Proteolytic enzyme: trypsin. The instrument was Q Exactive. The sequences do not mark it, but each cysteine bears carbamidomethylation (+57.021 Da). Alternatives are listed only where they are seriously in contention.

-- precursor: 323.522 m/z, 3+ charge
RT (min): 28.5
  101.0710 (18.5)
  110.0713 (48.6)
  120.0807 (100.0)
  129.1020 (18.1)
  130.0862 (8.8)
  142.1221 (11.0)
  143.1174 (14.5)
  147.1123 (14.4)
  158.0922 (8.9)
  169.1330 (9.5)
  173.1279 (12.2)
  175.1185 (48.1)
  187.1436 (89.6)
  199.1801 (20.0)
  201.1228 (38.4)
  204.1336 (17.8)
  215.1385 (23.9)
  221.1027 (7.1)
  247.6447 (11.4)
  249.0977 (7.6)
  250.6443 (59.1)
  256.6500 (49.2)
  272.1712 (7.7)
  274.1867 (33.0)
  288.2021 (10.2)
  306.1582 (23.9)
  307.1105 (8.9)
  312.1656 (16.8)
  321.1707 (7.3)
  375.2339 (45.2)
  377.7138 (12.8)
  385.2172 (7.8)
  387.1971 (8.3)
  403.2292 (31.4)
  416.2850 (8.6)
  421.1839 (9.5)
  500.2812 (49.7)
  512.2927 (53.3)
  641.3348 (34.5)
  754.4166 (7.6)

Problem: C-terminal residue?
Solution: Arginine, symbol R.

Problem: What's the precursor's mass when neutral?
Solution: Subtract 1.00728 from the m/z and multiply the result by 3: 967.544 Da.

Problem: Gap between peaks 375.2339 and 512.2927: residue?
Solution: A residue mass of 137.0589, that of histidine (H), matches the observed gap of 137.0588.

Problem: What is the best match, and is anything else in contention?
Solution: TILEHSLR, probability 99%

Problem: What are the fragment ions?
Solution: immonium H = 110.0713 | y1-NH3 = 158.0922 | int. SL-CO = 173.1279 | y1 = 175.1185 | a2 = 187.1436 | int. SL = 201.1228 | b2 = 215.1385 | y4-H2O^2+ = 247.6447 | y4^2+ = 256.6500 | y2 = 288.2021 | y5-H2O^2+ = 312.1656 | y5^2+ = 321.1707 | y3 = 375.2339 | y6^2+ = 377.7138 | y4 = 512.2927 | y5 = 641.3348 | y6 = 754.4166

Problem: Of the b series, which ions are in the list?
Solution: b2.

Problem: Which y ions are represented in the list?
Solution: y1, y2, y3, y4, y5 and y6.

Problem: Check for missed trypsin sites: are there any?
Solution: There are none.

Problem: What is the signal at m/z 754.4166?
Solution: m/z 754.4166 corresponds to y6, i.e. the last 6 residues (LEHSLR), charge 1+.